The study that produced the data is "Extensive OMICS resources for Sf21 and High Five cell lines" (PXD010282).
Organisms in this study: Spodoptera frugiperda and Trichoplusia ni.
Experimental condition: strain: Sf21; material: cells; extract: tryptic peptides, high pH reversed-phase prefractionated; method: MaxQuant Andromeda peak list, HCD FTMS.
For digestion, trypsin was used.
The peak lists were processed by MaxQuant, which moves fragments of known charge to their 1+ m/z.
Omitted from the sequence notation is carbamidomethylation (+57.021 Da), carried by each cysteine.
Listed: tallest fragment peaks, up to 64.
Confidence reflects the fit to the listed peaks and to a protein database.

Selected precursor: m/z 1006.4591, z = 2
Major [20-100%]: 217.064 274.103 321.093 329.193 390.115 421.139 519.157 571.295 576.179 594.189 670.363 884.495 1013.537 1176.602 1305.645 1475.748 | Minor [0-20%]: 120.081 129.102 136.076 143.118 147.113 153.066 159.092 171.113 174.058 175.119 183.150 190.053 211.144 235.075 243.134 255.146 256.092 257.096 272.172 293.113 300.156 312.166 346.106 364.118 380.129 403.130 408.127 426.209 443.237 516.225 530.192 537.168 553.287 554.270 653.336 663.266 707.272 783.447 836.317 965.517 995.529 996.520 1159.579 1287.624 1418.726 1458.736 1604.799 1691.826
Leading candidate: (ac)-MM(ox)SEGLEYETIVQNGPR (prob. 0.65); or (ac)-M(ox)MSEGLEYETIVQNGPR (prob. 0.30)
Protein: Coactosin-like protein (LOC113494460, A0A7E5VJY1)
Organism: Trichoplusia ni
Annotation, assuming the first: 136.076 is immonium Y | 143.118 is int GL-CO | 171.113 is int GL | 174.058 is b1 | 175.119 is y1 | 217.064 is int M(ox)S-H2O | 235.075 is int M(ox)S | 243.134 is int LE | 255.146 is y2-NH3 | 256.092 is int SEG-H2O | 257.096 is b2-CH4SO | 272.172 is y2 | 274.103 is int SEG | 293.113 is int EY | 300.156 is int EGL | 312.166 is y3-NH3 | 321.093 is b2 | 329.193 is y3 | 346.106 is int M(ox)SE-H2O | 364.118 is int M(ox)SE | 380.129 is a3 | 390.115 is b3-H2O | 408.127 is b3 | 421.139 is int M(ox)SEG | 426.209 is y4-NH3 | 443.237 is y4 | 519.157 is b4-H2O | 530.192 is b5-CH4SO | 537.168 is b4 | 554.270 is y5-NH3 | 571.295 is y5 | 576.179 is b5-H2O | 594.189 is b5 | 670.363 is y6 | 707.272 is b6 | 783.447 is y7 | 836.317 is b7 | 884.495 is y8 | 995.529 is y9-H2O | 996.520 is y9-NH3 | 1013.537 is y9 | 1159.579 is y10-NH3 | 1176.602 is y10 | 1287.624 is y11-H2O | 1305.645 is y11 | 1418.726 is y12 | 1475.748 is y13 | 1604.799 is y14 | 1691.826 is y15